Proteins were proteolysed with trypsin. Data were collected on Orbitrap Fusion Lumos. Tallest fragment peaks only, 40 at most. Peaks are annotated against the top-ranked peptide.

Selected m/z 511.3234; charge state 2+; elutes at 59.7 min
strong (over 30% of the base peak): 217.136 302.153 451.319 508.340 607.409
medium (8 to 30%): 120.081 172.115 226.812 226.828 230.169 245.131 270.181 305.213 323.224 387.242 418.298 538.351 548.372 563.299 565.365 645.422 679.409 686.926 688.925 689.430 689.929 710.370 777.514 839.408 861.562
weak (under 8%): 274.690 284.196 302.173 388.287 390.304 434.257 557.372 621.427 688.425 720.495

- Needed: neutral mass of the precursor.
  The calculation (m/z − 1.00728) × 2 returns 1020.632 Da.

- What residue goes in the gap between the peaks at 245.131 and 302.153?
  The gap is 57.022, which matches glycine (G), residue mass 57.021.

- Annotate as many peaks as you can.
  451.319 y1 | 508.340 y2 | 607.409 y3 | 720.495 y4 | 777.514 y5 | 245.131 b2 | 302.153 b3 | 217.136 a2 | 270.181 int GLV | 284.196 int IGL | 305.213 tag ion

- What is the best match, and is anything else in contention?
  MIGLVGK[TMTpro]
Match probability: 98%
Lower-ranked matches: none